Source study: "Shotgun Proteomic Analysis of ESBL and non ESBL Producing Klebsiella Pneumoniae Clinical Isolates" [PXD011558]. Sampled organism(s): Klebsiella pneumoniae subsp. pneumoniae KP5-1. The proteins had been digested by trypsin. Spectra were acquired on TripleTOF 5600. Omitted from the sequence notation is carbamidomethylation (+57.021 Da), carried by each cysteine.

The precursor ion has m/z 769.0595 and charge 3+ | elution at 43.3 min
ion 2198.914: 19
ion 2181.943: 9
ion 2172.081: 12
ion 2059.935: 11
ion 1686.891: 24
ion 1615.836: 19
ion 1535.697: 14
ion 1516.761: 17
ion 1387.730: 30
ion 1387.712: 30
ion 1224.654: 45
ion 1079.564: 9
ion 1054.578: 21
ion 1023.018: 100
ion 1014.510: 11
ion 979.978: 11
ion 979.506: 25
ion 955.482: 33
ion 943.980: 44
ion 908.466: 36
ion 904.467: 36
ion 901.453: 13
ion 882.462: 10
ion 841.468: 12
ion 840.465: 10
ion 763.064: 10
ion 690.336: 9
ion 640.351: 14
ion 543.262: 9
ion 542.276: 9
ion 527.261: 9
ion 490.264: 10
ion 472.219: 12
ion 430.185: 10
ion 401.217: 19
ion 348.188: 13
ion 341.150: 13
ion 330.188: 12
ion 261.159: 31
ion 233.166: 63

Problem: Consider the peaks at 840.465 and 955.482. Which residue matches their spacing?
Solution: Difference 115.017, in line with aspartate (D) (residue mass 115.027).

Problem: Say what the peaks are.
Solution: y4 = 527.26, y5 +L = 640.35, y7 +SI = 840.47, y8 +D = 955.48, y9 +V = 1054.58, y11 +GL = 1224.65, y12 +Y = 1387.73, y13 +E = 1516.76, y14 +V = 1615.84, y15 +A = 1686.89, y16 2+ +E = 908.47, y17 2+ +A = 943.98, y18 2+ +A = 979.51, y19 2+ +S = 1023.02, y20 2+ +L = 1079.56, b2 +FL = 261.16, b3 +S = 348.19, b5 +AA = 490.26, b7 +EA = 690.34, y19-NH3 2+ = 1014.51, b3-H2O = 330.19, b4-H2O = 401.22, a2 = 233.17, p-H2O 3+ = 763.06

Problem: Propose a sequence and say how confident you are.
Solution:
1. FLSAAEAVEYGLVDSILTHRN (0.99)

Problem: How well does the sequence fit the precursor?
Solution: Error -7.9 ppm vs. calculated m/z 769.0656.

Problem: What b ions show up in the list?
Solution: b2, b3, b5 and b7.